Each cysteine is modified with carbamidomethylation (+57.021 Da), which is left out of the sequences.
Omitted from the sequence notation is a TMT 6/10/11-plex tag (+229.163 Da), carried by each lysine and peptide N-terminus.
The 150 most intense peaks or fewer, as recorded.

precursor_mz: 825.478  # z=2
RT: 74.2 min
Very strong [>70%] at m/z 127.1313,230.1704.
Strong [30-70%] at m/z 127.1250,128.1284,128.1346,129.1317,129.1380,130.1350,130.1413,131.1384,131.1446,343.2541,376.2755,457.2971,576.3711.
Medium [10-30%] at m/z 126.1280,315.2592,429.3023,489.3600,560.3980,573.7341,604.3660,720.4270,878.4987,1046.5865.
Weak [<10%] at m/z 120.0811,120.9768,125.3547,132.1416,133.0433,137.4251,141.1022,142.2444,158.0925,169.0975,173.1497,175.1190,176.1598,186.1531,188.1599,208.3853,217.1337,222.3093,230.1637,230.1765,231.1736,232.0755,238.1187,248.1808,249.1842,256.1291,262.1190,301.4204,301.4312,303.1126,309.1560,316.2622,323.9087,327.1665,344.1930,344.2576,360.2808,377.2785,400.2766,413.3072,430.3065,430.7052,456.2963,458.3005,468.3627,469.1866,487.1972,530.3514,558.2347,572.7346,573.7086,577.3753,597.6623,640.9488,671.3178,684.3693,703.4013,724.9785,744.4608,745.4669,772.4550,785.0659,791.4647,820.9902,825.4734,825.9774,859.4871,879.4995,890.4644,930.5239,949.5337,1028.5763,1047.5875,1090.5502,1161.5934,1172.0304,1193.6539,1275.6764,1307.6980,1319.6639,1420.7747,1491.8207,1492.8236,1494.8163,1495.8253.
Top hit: LNFPASACALK (99%)
Modifications: only the fixed ones
Molecular formula: C69[13C]8H126N16[15N]2O19S
Calculated mass: 1648.9376 Da
Cleavages seen: 10 of 10
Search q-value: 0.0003
Protein's organism: Mus musculus
Neutral mass: 1648.941 Da
Peak labels: 376.28 y1, 489.36 y2, 560.40 y3, 720.43 y4, 791.46 y5, 878.50 y6, 949.53 y7, 1046.59 y8, 1193.65 y9, 1307.70 y10, 343.25 b1, 457.30 b2, 604.37 b3, 772.46 b5, 859.49 b6, 930.52 b7, 1090.55 b8, 1161.59 b9, 703.40 y4-NH3, 1028.58 y8-H2O, 315.26 a1, 429.30 a2, 576.37 a3, 744.46 a5, 825.47 prec^2, 141.10 internal-PA-CO, 169.10 internal-PA, 232.08 internal-AC, 238.12 internal-PAS-H2O, 256.13 internal-PAS, 262.12 internal-NF, 303.11 internal-ACA, 327.17 internal-PASA, 487.20 internal-PASAC, 558.23 internal-PASACA, 120.08 immonium F, 133.04 immonium C(cam), 230.17 whole tag, 126.13 reporter ion, 127.13 reporter ion, 127.13 reporter ion, 128.13 reporter ion, 128.13 reporter ion, 129.13 reporter ion, 129.14 reporter ion, 130.14 reporter ion, 130.14 reporter ion, 131.14 reporter ion, 131.14 reporter ion, 132.14 reporter ion iso1, 231.17 whole tag iso1, 316.26 a1 iso1, 344.26 b1 iso1, 377.28 y1 iso1, 430.31 a2 iso1, 458.30 b2 iso1, 577.38 a3 iso1, 745.47 a5 iso1, 825.98 prec^2 iso1, 879.50 y6 iso1, 1047.59 y8 iso1

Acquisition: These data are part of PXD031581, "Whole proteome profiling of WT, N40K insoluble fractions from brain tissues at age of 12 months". Sampled organism(s): Mus musculus. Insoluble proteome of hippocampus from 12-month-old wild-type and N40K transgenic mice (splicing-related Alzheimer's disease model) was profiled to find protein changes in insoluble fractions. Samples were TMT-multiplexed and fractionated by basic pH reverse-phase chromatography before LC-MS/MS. Experimental condition: run type: fraction series; material: hippocampus; time: 12 months of age; extract: RIPA-insoluble fraction (8 M urea, 2% SDS); tmt mix: wild type and N40K transgenic; fraction: 32. Digested with trypsin. Mass spectrometer: Q Exactive HF. Fragmentation method: HCD.